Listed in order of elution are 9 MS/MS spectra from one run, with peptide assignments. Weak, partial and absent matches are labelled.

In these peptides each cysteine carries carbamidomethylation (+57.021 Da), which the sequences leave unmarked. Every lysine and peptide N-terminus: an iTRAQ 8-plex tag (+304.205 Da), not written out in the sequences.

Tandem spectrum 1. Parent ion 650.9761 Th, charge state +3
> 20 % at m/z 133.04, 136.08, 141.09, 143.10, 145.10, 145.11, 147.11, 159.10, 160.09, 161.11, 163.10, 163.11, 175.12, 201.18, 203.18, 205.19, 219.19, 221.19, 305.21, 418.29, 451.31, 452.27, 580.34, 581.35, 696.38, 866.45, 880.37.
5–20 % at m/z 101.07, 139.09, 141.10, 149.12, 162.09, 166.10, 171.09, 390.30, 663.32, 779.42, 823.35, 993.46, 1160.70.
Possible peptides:
* IYDTCIGCTQCVR picked at isotope +1 [almost certain, 99%]
Matched intensity: 37%; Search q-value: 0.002
Peak identities: 101.07: immonium Q; 133.04: immonium C(cam); 136.08: immonium Y; 175.12: y1; 305.21: intact tag; 390.30: a1; 418.29: b1; 581.35: b2; 663.32: y5; 696.38: b3; 779.42: b4-H2O; 823.35: y6; 880.37: y7; 993.46: y8

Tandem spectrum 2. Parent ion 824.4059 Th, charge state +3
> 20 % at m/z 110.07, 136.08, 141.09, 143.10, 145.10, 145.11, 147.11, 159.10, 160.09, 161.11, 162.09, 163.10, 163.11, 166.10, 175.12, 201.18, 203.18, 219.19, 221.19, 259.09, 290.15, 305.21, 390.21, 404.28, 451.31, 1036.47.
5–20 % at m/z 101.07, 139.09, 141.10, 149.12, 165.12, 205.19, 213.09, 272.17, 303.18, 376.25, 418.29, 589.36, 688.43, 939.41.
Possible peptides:
* VQGVM(+15.99)VDFTHPDGVYDNTR picked at isotope +1 [more likely than not, 70%]
Peak identities: 101.07: immonium Q; 110.07: immonium H; 136.08: immonium Y; 175.12: y1; 390.21: y3; 404.28: b1; 589.36: b3; 688.43: b4; 939.41: y8; 1036.47: y9

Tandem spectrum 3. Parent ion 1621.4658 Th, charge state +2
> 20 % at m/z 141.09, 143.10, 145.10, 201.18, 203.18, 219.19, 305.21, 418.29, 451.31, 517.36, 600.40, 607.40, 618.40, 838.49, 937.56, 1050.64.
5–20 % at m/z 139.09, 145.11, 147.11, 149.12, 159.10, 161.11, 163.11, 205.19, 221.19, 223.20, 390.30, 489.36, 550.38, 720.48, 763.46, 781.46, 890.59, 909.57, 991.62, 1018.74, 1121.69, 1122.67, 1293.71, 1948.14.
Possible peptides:
* LVTYGVLAGDKGPIEQTGLIGVK picked at isotope +1 [highly likely, 95%]
* LVTYGVLAGDKGPIEQ(+0.98)TGLIGVK [less likely, 5%]
The extra dalton could be deamidation or an isotope peak.
Matched intensity: 59%; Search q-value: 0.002
Peak identities for the leading candidate: 305.21: intact tag; 390.30: a1; 418.29: b1; 451.31: y1; 489.36: a2; 517.36: b2; 550.38: y2; 600.40: b3-H2O; 607.40: y3; 618.40: b3; 720.48: y4; 763.46: b4-H2O; 781.46: b4; 838.49: b5; 890.59: y6; 937.56: b6; 991.62: y7; 1050.64: b7; 1293.71: b10

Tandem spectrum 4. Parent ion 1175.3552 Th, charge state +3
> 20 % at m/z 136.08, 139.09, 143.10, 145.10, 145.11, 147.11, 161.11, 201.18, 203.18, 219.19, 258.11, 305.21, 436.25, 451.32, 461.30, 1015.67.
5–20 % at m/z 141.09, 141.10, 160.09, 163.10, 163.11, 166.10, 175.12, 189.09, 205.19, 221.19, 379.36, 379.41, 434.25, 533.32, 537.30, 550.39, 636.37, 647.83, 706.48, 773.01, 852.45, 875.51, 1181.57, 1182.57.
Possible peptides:
* MTVSESQNLTPASLVNPKPLVAAIK picked at isotope +3 [highly likely, 85%]
Matched intensity: 28%; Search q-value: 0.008
Peak identities: 305.21: intact tag; 436.25: b1; 451.32: y1; 537.30: b2; 636.37: b3; 706.48: y4; 773.01: y9²⁺; 852.45: b5; 1015.67: y7; 1181.57: b8; 1182.57: b8+i

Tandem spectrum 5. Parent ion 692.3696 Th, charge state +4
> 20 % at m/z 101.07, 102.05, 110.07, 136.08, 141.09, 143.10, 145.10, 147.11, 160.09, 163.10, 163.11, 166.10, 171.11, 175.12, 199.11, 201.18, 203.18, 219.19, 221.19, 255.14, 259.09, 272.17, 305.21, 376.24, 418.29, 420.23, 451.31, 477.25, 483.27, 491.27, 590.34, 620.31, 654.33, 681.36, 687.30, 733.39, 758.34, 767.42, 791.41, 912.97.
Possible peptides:
* GEEILN(+0.98)LGANHQLEFIPTPNPR picked at isotope +2 [about even, 50%]
* GEEILNLGAN(+0.98)HQLEFIPTPNPR picked at isotope +2 [less likely, 30%]
* GEEILNLGANHQ(+0.98)LEFIPTPNPR picked at isotope +2 [less likely, 5%]
Peak identities for the leading candidate: 101.07: immonium Q; 102.05: immonium E; 110.07: immonium H; 175.12: y1; 255.14: y2-NH3; 272.17: y2; 305.21: intact tag; 483.27: y4; 491.27: b2; 620.31: b3; 681.36: y6; 733.39: b4; 791.41: b12²⁺

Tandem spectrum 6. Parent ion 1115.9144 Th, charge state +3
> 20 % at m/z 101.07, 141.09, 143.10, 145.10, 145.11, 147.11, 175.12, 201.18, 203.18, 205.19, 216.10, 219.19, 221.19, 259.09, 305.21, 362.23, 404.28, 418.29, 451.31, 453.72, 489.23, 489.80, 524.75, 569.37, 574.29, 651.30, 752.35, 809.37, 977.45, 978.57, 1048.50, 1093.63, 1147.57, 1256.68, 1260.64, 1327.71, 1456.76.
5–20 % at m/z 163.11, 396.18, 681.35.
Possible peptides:
* GCETGPAAVITASQQLEAYDEELKR picked at isotope +1 [highly likely, 95%]
Matched intensity: 39%; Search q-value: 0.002
Peak identities: 101.07: immonium Q; 175.12: y1; 362.23: b1; 489.80: y5²⁺; 651.30: b3; 752.35: b4; 809.37: b5; 977.45: b7; 978.57: y5; 1048.50: b8; 1093.63: y6; 1147.57: b9; 1256.68: y7; 1260.64: b10; 1327.71: y8; 1456.76: y9

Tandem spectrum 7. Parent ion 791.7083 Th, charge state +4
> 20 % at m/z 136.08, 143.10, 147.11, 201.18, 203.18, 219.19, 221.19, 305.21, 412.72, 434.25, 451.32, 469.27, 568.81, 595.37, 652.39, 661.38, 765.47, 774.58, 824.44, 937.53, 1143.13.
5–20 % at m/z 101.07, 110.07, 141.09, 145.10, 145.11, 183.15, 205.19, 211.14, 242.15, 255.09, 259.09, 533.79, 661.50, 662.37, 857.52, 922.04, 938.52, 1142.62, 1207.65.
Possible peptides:
* ELNYLQAAIETPQRPLAAIIGGSK picked at isotope +2 [more likely than not, 80%]
* ELNYLQAAIETPQ(+0.98)RPLAAIIGGSK picked at isotope +1 [less likely, 10%]
The extra dalton could be deamidation or an isotope peak.
Peak identities for the leading candidate: 101.07: immonium Q; 136.08: immonium Y; 305.21: intact tag; 434.25: b1; 451.32: y1; 595.37: y3; 652.39: y4; 661.38: b3; 765.47: y5; 824.44: b4; 937.53: b5; 1142.62: b18²⁺; 1207.65: b8

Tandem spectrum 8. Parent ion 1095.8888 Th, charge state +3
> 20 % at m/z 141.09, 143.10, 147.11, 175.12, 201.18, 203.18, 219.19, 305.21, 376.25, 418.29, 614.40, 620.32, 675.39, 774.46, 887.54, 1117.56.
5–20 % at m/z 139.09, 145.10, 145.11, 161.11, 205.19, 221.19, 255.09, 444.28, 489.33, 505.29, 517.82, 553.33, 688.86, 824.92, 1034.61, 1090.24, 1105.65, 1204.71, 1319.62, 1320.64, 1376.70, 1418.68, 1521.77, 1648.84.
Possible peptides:
* AEDPEKM(+15.99)LEQAVSDMQEDLVQVR picked at isotope +1 [highly likely, 85%]
Matched intensity: 31%; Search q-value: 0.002
Peak identities: 175.12: y1; 376.25: b1; 505.29: b2; 614.40: y5; 620.32: b3; 1117.56: y9; 1319.62: y11; 1418.68: y12; 1521.77: b8-NH3

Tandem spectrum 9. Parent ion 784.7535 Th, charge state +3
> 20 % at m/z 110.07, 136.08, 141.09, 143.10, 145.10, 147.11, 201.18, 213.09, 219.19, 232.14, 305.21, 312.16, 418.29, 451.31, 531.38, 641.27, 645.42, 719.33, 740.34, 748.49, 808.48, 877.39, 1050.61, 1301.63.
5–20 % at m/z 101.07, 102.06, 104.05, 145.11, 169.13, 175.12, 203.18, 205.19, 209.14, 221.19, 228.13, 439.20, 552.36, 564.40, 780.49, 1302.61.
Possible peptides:
* LLNYIEPDVIHVMYDGR picked at isotope +1 [almost certain, 99%]
Matched intensity: 64%; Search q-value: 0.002
Peak identities: 102.06: immonium E; 104.05: immonium M; 110.07: immonium H; 136.08: immonium Y; 175.12: y1; 213.09: int. PD; 228.13: int. LN; 232.14: y2; 305.21: intact tag; 312.16: int. PDV; 418.29: b1; 439.20: y7²⁺; 531.38: b2; 641.27: y5; 645.42: b3; 740.34: y6; 780.49: a4; 808.48: b4; 877.39: y7; 1050.61: b6; 1301.63: y11

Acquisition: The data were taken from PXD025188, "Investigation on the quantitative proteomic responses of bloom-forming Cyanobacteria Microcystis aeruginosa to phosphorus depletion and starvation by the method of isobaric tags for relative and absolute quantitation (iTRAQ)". Material from Microcystis aeruginosa was analysed. The study asks how phosphorus limitation changes the proteome of the bloom-forming cyanobacterium Microcystis aeruginosa FACHB-905 and its microcystin production. Cultures were grown for 7 days at 5.4, 0.054 or 0 mg/L phosphorus, and biological replicates were combined in one 8-plex iTRAQ experiment. The runs are the 15 SCX fractions of that single labelled mixture. Cells ground in liquid nitrogen, TCA/acetone precipitation, SDT lysis, FASP trypsin digestion, 8-plex iTRAQ labelling, pooled, SCX fractionation into 15 fractions, C18 nanoLC-MS/MS (60 min) on Q Exactive, positive mode, top-10 HCD. Conditions of this sample: strain: FACHB-905; material: cells; medium: BG-11 with varied phosphorus; time: 7 days; mixed conditions: phosphorus 5.4 mg/L (2 replicates), 0.054 mg/L (3 replicates), 0 mg/L (3 replicates); fraction: SCX fraction 9. Cleaved with trypsin. Spectra from Q Exactive HF, fragmentation method HCD.